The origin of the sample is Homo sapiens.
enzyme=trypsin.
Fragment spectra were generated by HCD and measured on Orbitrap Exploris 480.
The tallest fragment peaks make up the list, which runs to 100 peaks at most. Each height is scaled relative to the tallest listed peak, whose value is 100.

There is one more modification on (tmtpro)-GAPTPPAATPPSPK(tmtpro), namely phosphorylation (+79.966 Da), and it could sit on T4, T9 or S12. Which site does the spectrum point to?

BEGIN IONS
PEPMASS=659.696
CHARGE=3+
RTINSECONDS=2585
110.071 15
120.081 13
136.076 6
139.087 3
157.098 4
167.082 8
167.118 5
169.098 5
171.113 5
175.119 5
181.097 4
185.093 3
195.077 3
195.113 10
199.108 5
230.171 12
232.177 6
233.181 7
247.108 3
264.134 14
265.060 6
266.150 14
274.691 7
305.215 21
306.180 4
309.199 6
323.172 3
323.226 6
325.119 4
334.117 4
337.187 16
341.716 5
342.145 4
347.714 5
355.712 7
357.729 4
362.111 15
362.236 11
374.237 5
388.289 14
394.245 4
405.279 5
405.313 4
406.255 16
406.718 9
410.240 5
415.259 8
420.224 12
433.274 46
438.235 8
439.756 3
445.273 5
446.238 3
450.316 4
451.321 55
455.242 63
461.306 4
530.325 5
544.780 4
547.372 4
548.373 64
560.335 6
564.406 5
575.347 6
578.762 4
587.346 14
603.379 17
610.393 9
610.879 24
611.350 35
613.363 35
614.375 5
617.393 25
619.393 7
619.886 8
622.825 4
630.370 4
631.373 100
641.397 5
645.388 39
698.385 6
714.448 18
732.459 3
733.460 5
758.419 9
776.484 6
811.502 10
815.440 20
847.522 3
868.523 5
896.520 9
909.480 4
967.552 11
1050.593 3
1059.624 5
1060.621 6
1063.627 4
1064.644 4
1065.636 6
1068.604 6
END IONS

It sits on S12: (tmtpro)-GAPTPPAATPPS(ph)PK(tmtpro). For y(4)^2+ at 406.718, y(5)^2+ at 455.242 and b(9) at 1068.604, S12 gives a match and placement on T9 gives none. The modification must be on S12, not on T4, to fit y(5)^2+ at 455.242, b(4) at 631.373 and b(8) at 967.552.

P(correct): 99%
Fragment annotation:
- int(PP-CO), 167.118
- int(AP), 169.098
- int(PT-CO), 171.113
- int(PT-H2O), 181.097
- int(PP), 195.113
- int(PT), 199.108
- int(PS(ph)), 265.060
- int(PPA), 266.150
- y(2)^2+, 274.691
- cleaved tag, 305.215
- y(3)-H3PO4^2+, 309.199
- int(PPAA), 337.187
- y(4)-H3PO4^2+, 357.729
- int(PPS(ph)), 362.111
- b(1), 362.236
- a(2), 405.279
- y(5)-H3PO4^2+, 406.255
- y(4)^2+, 406.718
- b(2)-H2O, 415.259
- b(2), 433.274
- int(PPAAT), 438.235
- y(5)-H2O^2+, 446.238
- y(1), 451.321
- y(5)^2+, 455.242
- b(3), 530.325
- y(2), 548.373
- a(4), 603.379
- b(4)-H2O, 613.363
- y(3)-H3PO4, 617.393
- b(4), 631.373
- y(4)-H3PO4, 714.448
- y(5)-H3PO4, 811.502
- a(7), 868.523
- b(7), 896.520
- y(5), 909.480
- b(8), 967.552
- b(9)-H2O, 1050.593
- b(9), 1068.604